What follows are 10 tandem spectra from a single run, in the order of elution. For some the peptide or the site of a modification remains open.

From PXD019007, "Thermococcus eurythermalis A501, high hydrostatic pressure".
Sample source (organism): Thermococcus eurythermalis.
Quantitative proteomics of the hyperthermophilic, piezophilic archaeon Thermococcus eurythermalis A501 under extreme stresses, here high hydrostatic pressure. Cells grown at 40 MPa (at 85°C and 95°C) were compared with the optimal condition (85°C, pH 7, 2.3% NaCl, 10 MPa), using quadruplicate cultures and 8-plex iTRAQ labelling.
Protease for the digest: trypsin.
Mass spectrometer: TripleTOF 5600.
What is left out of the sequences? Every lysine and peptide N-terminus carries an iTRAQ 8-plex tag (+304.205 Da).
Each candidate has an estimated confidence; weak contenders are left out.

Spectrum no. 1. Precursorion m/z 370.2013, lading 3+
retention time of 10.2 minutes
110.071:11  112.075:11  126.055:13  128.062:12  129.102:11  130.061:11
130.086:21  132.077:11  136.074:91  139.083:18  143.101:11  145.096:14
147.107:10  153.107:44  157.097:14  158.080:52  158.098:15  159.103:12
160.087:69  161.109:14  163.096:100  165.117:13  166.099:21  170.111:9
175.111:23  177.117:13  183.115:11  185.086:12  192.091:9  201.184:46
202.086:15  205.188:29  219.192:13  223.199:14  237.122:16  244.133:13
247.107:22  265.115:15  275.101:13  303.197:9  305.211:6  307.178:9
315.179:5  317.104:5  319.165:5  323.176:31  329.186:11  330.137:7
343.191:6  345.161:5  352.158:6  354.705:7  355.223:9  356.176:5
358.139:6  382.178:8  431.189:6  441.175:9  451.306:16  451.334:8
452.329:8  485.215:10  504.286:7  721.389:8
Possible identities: unassigned

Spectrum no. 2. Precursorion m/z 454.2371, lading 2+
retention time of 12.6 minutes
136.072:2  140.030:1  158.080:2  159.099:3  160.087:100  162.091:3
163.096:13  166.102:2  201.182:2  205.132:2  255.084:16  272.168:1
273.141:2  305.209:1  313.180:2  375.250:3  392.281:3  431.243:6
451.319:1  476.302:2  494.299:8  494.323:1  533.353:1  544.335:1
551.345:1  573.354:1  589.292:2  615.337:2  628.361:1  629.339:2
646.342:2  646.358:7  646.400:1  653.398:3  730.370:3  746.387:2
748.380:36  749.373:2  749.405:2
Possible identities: not identified

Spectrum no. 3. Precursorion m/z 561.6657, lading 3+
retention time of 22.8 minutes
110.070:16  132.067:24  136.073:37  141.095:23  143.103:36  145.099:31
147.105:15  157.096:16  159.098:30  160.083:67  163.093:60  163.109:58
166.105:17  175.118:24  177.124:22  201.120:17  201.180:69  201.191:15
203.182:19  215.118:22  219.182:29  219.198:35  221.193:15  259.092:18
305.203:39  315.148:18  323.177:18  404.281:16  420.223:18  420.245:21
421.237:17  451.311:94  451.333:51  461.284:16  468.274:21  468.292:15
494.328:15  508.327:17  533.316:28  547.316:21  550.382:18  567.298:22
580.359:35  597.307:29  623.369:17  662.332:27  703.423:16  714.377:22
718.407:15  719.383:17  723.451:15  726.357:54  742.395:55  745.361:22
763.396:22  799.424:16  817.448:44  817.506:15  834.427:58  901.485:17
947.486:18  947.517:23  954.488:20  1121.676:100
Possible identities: not identified

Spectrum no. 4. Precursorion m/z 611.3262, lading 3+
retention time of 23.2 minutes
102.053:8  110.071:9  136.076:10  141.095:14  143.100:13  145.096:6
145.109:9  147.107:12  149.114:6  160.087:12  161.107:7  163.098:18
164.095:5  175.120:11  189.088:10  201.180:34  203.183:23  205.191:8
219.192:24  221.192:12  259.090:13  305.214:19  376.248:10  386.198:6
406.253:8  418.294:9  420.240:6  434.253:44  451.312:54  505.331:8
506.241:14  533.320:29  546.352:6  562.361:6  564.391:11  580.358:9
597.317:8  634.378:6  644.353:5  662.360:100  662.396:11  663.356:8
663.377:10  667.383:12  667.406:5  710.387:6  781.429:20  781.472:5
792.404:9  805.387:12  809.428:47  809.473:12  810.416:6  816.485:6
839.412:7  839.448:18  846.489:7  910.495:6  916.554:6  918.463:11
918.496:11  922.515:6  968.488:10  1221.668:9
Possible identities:
* EVEFIAGDSEK (prob. 0.90)
Theoretical neutral mass: 1830.9825 Da | Intensity explained: 39% | Residues the ladder does not order: G7-D8
Fragment annotation:
mz,ion
102.053,E immonium
406.253,a1+
434.253,b1+
451.312,y1+
505.331,a2+
533.320,b2+
580.358,y2+
644.353,b3-H2O+
662.360,b3+
667.383,y3+
809.428,b4+
839.448,y5+
922.515,b5+

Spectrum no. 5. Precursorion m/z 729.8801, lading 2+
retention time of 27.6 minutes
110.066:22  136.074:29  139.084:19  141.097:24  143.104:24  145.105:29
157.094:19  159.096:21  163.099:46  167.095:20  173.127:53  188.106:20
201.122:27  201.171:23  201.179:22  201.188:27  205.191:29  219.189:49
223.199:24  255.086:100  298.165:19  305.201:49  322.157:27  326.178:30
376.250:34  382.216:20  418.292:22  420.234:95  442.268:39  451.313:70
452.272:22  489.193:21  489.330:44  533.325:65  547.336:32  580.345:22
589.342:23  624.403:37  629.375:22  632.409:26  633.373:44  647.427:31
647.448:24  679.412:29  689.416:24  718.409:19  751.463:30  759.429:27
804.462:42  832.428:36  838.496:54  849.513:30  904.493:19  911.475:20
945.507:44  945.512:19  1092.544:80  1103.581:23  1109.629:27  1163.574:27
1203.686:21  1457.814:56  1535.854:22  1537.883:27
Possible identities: unassigned

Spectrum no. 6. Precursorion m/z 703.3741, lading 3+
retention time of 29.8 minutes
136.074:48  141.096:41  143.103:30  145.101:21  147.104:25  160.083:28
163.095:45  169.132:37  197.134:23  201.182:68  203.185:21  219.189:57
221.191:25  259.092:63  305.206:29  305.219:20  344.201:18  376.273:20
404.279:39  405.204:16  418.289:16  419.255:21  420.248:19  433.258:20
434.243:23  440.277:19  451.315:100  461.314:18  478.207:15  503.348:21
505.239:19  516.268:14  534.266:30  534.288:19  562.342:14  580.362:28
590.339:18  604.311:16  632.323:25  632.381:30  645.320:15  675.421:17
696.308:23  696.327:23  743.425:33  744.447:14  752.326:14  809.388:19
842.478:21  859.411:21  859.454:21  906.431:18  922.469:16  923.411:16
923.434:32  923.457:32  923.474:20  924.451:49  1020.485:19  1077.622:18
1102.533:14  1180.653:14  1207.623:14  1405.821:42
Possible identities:
* EM[+15.9949]DLNPVFVYEK (prob. 0.99)
Theoretical neutral mass: 2107.1121 Da | Intensity explained: 23% | Residues the ladder does not order: M2-D3, V7-F8
Fragment annotation:
mz,ion
136.074,Y immonium
434.243,b1+
451.315,y1+
562.342,y2-H2O+
580.362,y2+
696.308,b3+
743.425,y3+
809.388,b4+
842.478,y4+
906.431,b5-NH3+
923.434,b5+
1020.485,b6+
1102.533,b7-NH3+

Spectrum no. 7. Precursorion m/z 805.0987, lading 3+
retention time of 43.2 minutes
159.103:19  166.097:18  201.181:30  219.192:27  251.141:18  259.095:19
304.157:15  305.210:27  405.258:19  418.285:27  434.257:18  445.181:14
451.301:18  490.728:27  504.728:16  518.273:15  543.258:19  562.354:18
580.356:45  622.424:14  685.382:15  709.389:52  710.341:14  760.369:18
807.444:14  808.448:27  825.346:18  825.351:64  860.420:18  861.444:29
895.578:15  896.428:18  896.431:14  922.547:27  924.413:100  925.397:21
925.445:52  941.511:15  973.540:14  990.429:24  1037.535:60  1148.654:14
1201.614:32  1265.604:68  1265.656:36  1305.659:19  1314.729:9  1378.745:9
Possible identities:
* EM[+15.9949]EDVILDIINVEEK (prob. 0.60)
Fragment annotation:
mz,ion
305.210,whole tag
434.257,b1+
562.354,y2-H2O+
580.356,y2+
709.389,y3+
710.341,b3+
808.448,y4+
825.351,b4+
860.420,b5-CH4SO+
896.428,a5+
924.413,b5+
1148.654,y7+
1201.614,b8-CH4SO+
1265.604,b8+

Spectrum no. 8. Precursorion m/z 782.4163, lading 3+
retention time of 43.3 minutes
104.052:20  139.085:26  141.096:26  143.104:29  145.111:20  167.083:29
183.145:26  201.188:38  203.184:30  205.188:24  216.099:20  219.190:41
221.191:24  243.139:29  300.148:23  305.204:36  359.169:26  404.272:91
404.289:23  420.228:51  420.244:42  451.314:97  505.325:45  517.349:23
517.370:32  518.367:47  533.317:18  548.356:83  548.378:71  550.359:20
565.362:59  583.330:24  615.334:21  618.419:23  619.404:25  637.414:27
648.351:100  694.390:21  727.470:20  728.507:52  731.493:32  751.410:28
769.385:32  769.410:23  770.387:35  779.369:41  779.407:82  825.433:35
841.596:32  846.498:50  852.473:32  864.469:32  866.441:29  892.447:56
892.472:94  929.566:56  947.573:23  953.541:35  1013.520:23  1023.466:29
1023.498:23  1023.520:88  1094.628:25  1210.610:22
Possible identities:
* DIDMLMLELDGTENK (prob. 0.70)
Fragment annotation:
mz,ion
104.052,M immonium
420.244,b1+
451.314,y1+
505.325,a2+
533.317,b2+
565.362,y2+
648.351,b3+
852.473,y5+
892.472,b5+
1023.520,b6+

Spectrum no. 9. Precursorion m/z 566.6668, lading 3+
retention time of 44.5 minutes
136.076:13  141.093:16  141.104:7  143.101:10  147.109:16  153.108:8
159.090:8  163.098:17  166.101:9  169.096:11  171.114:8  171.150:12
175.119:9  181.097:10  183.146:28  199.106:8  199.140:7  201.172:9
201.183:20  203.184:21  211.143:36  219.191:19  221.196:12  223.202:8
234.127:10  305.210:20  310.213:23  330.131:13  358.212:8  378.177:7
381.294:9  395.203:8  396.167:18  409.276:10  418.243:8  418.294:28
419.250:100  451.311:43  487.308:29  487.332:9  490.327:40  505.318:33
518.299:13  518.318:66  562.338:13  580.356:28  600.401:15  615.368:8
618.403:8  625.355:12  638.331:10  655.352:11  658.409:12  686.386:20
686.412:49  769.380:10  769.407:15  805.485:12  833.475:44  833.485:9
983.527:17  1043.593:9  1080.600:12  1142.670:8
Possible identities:
* ISIPTLNFLGYR (prob. 0.85)
Theoretical neutral mass: 1696.9819 Da | Intensity explained: 15% | Residues the ladder does not order: S2-I3, T5-L6, F8-L9, G10-Y11
Fragment annotation:
mz,ion
136.076,Y immonium
175.119,y1+
305.210,whole tag
378.177,y3-NH3+
395.203,y3+
418.294,b1+
600.401,b3-H2O+
618.403,b3+
638.331,y5-NH3+
655.352,y5+
769.407,y6+
983.527,y8+
1080.600,y9+

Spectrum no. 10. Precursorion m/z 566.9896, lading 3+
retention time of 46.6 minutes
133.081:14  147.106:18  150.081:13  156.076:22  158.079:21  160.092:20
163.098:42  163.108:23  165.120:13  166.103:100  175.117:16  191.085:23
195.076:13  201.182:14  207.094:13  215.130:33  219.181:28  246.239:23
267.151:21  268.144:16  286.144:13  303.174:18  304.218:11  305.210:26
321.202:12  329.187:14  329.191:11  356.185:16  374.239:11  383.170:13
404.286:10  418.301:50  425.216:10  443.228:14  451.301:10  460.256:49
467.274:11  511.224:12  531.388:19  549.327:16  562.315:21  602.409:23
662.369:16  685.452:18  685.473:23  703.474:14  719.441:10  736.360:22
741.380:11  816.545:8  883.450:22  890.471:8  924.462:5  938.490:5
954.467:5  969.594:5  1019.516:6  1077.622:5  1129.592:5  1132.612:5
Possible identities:
* ILATLFFEPSTR (prob. 0.85)
Theoretical neutral mass: 1697.9659 Da | Intensity explained: 23% | Residues the ladder does not order: F7-E8, P9-T11
Fragment annotation:
mz,ion
175.117,y1+
286.144,y5-H2O++
418.301,b1+
443.228,y4-NH3+
460.256,y4+
531.388,b2+
602.409,b3+
685.452,b4-H2O+
703.474,b4+
736.360,y6+
816.545,b5+